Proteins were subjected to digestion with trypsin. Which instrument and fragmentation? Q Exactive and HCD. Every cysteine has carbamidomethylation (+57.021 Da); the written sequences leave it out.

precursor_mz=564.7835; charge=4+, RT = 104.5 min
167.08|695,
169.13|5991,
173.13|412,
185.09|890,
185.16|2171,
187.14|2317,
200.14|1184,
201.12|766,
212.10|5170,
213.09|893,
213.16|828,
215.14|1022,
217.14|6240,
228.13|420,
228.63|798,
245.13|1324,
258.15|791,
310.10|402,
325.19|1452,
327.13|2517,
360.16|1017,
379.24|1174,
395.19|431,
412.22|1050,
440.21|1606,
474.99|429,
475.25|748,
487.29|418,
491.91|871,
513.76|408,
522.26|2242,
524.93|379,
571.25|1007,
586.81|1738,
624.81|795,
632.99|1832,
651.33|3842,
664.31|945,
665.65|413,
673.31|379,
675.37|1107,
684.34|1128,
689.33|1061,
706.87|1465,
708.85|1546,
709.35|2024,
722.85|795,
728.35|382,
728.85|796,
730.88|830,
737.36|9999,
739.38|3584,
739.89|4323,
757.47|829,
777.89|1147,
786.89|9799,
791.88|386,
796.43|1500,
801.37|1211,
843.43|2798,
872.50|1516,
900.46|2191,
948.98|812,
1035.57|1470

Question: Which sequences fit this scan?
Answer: IMDPNIVGN[Deamidated]EHYDVARGVQK
Confidence: very high

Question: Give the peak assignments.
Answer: y7 757.47, y7++ 379.24, y8 +D 872.50, y10++ +HY 586.81, y11++ +E 651.33, y12++ +N[Deamidated] 708.85, y13++ +G 737.36, y13+++ 491.91, y14++ +V 786.89, y14+++ 524.93, y15++ +I 843.43, y16++ +N 900.46, y17++ +P 948.98, y17+++ 632.99, y17++++ 474.99, b2 +IM 245.13, b3 +D 360.16, b5 +PN 571.25, b6 +I 684.34, y2-NH3 258.15, y13-H2O++ 728.35, y13-NH3++ 728.85, y14-H2O++ 777.89, a2 217.14, internal DP-CO 185.09, internal IV-CO 185.16, internal NI-CO 200.14, internal PN 212.10, internal DP 213.09, internal IV 213.16, internal NI 228.13, internal PNI 325.19, internal DPN 327.13, internal DPNI 440.21, y17++++ M+1 475.25, y12++ M+1 709.35